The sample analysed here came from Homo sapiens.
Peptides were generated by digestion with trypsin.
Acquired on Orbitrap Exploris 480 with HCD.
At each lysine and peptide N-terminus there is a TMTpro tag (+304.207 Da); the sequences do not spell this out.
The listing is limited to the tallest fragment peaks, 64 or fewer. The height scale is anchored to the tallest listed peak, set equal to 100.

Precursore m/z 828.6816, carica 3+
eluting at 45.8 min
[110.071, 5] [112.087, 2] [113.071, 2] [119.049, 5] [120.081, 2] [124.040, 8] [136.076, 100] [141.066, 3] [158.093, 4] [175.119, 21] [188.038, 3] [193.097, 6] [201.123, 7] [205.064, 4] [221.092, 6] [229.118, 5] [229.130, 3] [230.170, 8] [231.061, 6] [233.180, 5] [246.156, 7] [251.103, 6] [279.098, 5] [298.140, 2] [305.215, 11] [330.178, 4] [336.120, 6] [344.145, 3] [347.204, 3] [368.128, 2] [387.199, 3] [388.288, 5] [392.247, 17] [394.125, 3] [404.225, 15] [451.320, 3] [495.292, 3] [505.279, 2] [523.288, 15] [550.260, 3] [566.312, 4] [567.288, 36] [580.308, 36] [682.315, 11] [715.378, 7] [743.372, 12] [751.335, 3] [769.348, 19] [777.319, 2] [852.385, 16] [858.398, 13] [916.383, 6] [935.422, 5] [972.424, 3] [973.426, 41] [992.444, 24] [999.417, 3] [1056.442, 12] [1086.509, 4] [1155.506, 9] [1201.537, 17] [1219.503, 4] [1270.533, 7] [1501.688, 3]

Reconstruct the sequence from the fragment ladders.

Precursor m/z = 828.6816, charge = 3+, neutral mass = 2483.023 Da.

Series: y; read from: C-terminus; start: water plus a proton (19.018):
y1 175.119: +156.101 = R
y2 246.156: +71.037 = A
y3 347.204: +101.048 = T
y4 404.225: +57.021 = G
y5 567.288: +163.063 = Y
y6 682.315: +115.027 = D
y7 769.348: +87.033 = S
y8 916.383: +147.035 = M(+15.99)
Remaining mass between the last y ion and MH+: 1567.65 = a stretch of undetermined residues

b fragments, read from the N-terminus, starting with one proton (1.007):
b1 392.247: +391.240 = S with the terminal +304.21
b2 523.288: +131.041 = M
b3 580.308: +57.020 = G
b4 743.372: +163.064 = Y
b5 858.398: +115.026 = D
b6 973.426: +115.028 = D
b7 1086.509: +113.083 = L/I
b8 1201.537: +115.028 = D

Across the two ladders, b 1201.537 to the complement of y 916.383: 367.12 = a stretch of undetermined residues

These singly charged ions give only part of the sequence: SMGYDDLD[367.12 Da]M(ox)SDYGTAR. L is written for L/I.

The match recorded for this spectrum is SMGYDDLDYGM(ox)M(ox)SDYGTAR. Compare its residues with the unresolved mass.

Gap 367.12 -> YGM(ox) (367.120)
The whole peptide comes to 2483.025 Da, against 2483.023 measured.

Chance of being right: 99%
Peak assignments: 112.09 is imm R-17, 136.08 is imm Y, 158.09 is y1-17, 175.12 is y1, 193.10 is internal GY-28, 201.12 is internal DL-28, 205.06 is internal GM(ox), 221.09 is internal GY, 229.12 is internal DL, 229.13 is y2-17, 231.06 is internal DD, 246.16 is y2, 251.10 is internal YD-28, 279.10 is internal YD, 305.22 is intact tag, 330.18 is y3-17, 336.12 is internal GYD, 344.15 is internal DDL, 347.20 is y3, 368.13 is internal YGM(ox), 387.20 is y4-17, 392.25 is b1, 394.13 is internal YDD, 404.23 is y4, 495.29 is a2, 505.28 is b2-18, 523.29 is b2, 550.26 is y5-17, 567.29 is y5, 580.31 is b3, 682.32 is y6, 715.38 is a4, 743.37 is b4, 751.34 is y7-18, 769.35 is y7, 852.39 is y8-64, 858.40 is b5, 916.38 is y8, 973.43 is b6, 999.42 is y9-64, 1056.44 is y10-64, 1086.51 is b7, 1201.54 is b8, 1219.50 is y11-64